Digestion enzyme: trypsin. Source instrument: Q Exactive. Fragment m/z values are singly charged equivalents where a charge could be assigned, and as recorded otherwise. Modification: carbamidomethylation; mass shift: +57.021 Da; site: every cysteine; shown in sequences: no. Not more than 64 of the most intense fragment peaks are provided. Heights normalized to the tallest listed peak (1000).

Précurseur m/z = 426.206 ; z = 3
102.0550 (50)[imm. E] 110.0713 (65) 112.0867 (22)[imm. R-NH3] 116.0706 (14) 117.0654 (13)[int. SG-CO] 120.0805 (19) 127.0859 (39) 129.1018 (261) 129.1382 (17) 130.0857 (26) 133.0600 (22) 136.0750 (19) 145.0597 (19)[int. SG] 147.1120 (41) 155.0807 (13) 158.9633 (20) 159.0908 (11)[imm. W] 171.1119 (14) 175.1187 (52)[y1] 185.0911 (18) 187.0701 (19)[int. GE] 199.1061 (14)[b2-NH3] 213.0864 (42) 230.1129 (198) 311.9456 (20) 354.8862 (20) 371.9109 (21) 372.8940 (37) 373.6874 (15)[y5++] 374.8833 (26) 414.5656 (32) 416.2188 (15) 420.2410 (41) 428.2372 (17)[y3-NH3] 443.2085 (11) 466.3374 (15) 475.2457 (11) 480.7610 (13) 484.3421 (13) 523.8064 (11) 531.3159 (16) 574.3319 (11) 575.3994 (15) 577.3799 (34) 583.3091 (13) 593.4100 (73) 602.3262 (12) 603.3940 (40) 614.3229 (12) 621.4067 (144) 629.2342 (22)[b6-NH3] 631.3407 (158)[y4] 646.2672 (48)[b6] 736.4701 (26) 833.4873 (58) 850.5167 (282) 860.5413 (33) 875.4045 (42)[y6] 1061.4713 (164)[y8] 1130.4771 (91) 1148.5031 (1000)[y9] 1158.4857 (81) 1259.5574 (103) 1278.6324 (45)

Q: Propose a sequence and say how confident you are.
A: KSGEEDWRNR
Match probability: 0.99
Competing matches: -